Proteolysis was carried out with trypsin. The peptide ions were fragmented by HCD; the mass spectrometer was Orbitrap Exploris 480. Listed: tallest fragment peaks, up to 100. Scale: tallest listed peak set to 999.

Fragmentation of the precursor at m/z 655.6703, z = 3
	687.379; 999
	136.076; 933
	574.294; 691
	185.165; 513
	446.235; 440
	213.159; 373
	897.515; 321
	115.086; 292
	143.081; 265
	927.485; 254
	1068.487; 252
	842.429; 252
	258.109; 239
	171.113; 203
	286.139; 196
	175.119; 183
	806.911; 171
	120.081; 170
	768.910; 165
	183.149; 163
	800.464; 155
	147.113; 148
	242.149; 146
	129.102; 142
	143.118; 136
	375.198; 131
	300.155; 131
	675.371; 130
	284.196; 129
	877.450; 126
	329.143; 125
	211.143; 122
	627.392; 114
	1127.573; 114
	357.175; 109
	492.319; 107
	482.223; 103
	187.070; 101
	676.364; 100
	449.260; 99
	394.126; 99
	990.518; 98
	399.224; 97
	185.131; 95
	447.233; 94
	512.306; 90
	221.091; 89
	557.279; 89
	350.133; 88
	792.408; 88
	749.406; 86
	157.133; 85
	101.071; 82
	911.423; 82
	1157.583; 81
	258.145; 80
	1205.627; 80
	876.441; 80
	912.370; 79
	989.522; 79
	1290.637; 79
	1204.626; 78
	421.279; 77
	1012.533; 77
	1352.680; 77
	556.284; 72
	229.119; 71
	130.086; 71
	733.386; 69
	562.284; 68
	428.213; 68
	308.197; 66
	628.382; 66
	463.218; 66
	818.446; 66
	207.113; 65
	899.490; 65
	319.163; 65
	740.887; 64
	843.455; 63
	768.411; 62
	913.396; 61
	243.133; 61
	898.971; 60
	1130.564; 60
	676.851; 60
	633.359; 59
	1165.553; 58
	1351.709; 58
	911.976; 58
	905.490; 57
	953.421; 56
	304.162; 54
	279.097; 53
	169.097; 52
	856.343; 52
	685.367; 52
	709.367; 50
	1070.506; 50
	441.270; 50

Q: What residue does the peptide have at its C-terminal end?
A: R, that is, arginine.

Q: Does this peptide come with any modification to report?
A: No, nothing to report.

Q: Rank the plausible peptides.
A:
1. LVLDAYYDDPILQAAER 0.99

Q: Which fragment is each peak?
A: 101.07 -> immonium Q | 136.08 -> immonium Y | 175.12 -> y1 | 183.15 -> internal PI-CO | 185.17 -> a2 | 187.07 -> internal DA | 211.14 -> internal PI | 213.16 -> b2 | 229.12 -> internal LD | 242.15 -> internal LQ | 279.10 -> internal YD | 300.16 -> internal LDA | 304.16 -> y2 | 350.13 -> internal DAY | 375.20 -> y3 | 394.13 -> internal YDD | 399.22 -> internal VLDA | 441.27 -> b4 | 446.24 -> y4 | 449.26 -> y8^2 | 463.22 -> internal LDAY | 512.31 -> b5 | 556.28 -> y5-H2O | 574.29 -> y5 | 675.37 -> b6 | 687.38 -> y6 | 800.46 -> y7 | 897.52 -> y8 | 1012.53 -> y9 | 1068.49 -> b9 | 1127.57 -> y10 | 1290.64 -> y11
Probable co-eluting peptide: AADAVALFDVIETVDREK, charge 3, m/z 654.68; its peaks: 143.08 -> b2 | 147.11 -> y1 | 258.11 -> b3 | 329.14 -> b4 | 428.21 -> b5 | 876.44 -> y7 | 989.52 -> y8